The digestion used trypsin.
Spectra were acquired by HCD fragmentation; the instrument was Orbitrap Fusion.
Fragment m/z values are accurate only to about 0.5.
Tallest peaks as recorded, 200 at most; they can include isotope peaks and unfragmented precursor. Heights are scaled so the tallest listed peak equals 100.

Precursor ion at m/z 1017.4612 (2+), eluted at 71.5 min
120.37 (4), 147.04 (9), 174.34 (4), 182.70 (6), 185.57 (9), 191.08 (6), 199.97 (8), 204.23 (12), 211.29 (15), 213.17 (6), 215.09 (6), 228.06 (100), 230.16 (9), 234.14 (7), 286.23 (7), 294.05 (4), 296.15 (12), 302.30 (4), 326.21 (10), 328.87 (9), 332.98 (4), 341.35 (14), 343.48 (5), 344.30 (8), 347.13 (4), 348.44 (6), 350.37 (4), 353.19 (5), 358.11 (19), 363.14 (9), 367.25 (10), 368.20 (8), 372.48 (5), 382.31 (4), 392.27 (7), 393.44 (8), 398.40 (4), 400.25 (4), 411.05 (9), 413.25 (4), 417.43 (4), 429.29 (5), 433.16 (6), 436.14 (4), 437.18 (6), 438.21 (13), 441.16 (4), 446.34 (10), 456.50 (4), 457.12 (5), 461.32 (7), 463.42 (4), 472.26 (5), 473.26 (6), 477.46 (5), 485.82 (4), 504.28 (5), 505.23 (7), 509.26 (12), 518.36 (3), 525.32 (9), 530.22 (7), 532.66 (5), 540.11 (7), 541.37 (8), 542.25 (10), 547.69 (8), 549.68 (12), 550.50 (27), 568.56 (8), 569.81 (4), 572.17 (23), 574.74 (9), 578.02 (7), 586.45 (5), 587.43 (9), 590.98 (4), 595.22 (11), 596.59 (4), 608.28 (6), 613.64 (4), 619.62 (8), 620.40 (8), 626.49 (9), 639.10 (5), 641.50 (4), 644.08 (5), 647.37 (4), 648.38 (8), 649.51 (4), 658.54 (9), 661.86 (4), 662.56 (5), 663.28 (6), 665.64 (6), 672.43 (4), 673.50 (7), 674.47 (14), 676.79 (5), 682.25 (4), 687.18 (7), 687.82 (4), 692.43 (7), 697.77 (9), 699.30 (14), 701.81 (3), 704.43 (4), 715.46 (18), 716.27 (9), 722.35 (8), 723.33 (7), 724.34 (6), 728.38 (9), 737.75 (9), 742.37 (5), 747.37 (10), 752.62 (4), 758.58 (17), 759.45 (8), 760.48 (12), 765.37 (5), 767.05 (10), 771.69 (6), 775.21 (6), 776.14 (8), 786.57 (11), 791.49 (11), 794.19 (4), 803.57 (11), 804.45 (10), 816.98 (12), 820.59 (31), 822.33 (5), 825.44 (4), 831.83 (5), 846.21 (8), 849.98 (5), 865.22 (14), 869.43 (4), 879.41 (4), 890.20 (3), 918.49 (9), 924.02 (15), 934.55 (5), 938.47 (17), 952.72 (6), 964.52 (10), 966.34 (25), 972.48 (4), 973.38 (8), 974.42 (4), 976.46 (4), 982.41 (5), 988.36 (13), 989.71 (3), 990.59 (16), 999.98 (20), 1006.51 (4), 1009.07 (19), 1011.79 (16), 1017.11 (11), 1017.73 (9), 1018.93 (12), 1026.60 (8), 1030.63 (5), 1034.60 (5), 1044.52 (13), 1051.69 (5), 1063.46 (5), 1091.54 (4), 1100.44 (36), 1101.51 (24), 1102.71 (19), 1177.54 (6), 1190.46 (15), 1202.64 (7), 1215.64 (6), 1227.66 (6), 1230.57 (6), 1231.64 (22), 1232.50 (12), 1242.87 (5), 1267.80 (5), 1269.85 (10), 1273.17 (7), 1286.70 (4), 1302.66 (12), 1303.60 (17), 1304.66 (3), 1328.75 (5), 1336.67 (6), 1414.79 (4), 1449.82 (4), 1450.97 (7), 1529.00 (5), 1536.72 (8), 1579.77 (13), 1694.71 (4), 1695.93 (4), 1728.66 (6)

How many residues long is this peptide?
It contains 19 residues.

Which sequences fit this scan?
LNLDEFAMGSSNETSAYGK
Confidence: high, 99%

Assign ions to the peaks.
147.04: y1, 204.23: y2, 211.29: b2-17, 228.06: b2, 341.35: b3, 367.25: y3, 438.21: y4 or b4-18, 525.32: y5, 626.49: y6, 704.43: a6, 715.46: b6-17, 716.27: b6-17 M+1, 803.57: b7, 869.43: y8, 934.55: b8, 938.47: y9-18, 973.38: b9-18, 1100.44: y11, 1101.51: y11 M+1, 1231.64: y12, 1232.50: y12 M+1, 1302.66: y13, 1579.77: b15-17

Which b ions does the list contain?
b2, b3, b7 and b8.

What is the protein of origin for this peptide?
Glutamyl-tRNA(Gln) amidotransferase subunit A (gatA, A9W748), residues 121 to 139.